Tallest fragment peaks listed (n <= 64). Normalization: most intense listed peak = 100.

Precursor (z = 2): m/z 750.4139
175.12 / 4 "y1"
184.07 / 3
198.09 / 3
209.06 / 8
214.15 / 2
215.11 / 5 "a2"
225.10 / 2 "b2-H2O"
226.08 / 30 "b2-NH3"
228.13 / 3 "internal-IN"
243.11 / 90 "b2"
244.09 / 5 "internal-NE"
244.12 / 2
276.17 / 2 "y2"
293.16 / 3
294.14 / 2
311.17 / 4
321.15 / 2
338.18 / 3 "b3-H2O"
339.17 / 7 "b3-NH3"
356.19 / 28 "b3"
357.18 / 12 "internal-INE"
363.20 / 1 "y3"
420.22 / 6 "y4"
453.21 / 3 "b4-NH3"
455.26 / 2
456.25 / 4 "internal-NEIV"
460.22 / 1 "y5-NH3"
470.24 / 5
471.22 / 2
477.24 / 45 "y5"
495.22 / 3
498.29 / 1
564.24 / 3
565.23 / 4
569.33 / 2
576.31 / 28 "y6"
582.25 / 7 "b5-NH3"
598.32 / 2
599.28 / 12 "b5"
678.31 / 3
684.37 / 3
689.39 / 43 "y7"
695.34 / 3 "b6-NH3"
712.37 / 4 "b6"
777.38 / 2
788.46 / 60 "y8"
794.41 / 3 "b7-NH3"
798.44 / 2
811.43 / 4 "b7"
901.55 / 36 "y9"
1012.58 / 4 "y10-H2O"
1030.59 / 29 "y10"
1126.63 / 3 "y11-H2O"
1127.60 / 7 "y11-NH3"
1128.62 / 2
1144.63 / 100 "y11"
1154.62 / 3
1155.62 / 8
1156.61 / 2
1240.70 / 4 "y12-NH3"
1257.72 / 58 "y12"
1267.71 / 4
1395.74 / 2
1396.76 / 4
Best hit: NQINEIVLVGGSTR, probability 99%
Elemental formula: C63H110N20O22
Calculated mass: 1498.8104 Da
Matched intensity: 88%
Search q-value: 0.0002
Order not fixed by the main ion series: N1-Q2

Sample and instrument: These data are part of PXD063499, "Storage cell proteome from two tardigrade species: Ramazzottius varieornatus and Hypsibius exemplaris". Species in the dataset: Ramazzottius varieornatus and Hypsibius exemplaris. The sample: material: storage cells; treatment: starved 48 h. Digestion enzyme: trypsin. Acquisition details: instrument Orbitrap Exploris 480, fragmentation HCD.